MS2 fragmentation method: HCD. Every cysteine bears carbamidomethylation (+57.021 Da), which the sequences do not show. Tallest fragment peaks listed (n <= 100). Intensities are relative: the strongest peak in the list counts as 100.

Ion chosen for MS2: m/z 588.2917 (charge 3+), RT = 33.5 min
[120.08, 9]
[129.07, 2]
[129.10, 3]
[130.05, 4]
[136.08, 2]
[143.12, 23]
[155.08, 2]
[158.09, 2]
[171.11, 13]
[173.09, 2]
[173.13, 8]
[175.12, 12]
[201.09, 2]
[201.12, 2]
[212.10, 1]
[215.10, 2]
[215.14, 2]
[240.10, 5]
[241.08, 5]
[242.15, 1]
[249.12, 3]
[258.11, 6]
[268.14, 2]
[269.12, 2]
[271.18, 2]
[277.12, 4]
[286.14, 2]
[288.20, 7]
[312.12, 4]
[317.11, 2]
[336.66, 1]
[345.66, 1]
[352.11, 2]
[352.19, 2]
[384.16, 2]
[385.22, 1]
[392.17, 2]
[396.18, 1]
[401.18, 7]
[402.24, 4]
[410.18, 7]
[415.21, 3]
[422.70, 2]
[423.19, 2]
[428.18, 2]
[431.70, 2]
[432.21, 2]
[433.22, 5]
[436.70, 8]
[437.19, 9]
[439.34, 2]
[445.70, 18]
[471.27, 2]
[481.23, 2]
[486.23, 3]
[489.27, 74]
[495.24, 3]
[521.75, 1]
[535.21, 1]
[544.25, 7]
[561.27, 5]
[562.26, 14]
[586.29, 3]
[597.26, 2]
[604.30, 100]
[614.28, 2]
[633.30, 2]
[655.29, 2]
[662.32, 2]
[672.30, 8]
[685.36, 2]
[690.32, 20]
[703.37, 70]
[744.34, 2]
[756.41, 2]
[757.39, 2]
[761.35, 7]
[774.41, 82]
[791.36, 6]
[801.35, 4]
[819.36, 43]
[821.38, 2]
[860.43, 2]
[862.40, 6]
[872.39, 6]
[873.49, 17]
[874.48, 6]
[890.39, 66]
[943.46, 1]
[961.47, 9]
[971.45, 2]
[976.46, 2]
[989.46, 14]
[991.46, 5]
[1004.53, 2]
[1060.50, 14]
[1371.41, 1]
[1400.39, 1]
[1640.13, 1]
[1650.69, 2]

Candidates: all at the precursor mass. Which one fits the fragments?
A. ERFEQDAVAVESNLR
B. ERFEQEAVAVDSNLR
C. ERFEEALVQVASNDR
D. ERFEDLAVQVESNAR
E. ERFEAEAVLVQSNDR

B, ERFEQEAVAVDSNLR.

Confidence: almost certain
Annotation: immonium F at 120.08; int(AV-CO) at 143.12; y1-NH3 at 158.09; int(AV) at 171.11; int(EA-CO) at 173.09; y1 at 175.12; int(EA) at 201.09; int(VD) at 215.10; int(EQ-H2O) at 240.10; int(AVA) at 242.15; int(FE-CO) at 249.12; int(EQ) at 258.11; b2-H2O at 268.14; b2-NH3 at 269.12; y2-NH3 at 271.18; int(FE) at 277.12; y2 at 288.20; int(DSN) at 317.11; b5-H2O++ at 336.66; b5++ at 345.66; y6++ at 352.19; y3-NH3 at 385.22; b6-H2O++ at 401.18; y3 at 402.24; b6++ at 410.18; b3-H2O at 415.21; b3 at 433.22; b7-H2O++ at 436.70; b7++ at 445.70; y4-H2O at 471.27; b8-H2O++ at 486.23; y4 at 489.27; b8++ at 495.24; b9-H2O++ at 521.75; b4-H2O at 544.25; int(RFEQ) at 561.27; b4 at 562.26; y5-H2O at 586.29; y5 at 604.30; a5 at 662.32; b5-H2O at 672.30; y6-H2O at 685.36; b5 at 690.32; y6 at 703.37; y7 at 774.41; a6 at 791.36; b6-H2O at 801.35; b6 at 819.36; a7 at 862.40; b7-H2O at 872.39; b7 at 890.39; a8 at 961.47; b8-H2O at 971.45; b8 at 989.46; b9 at 1060.50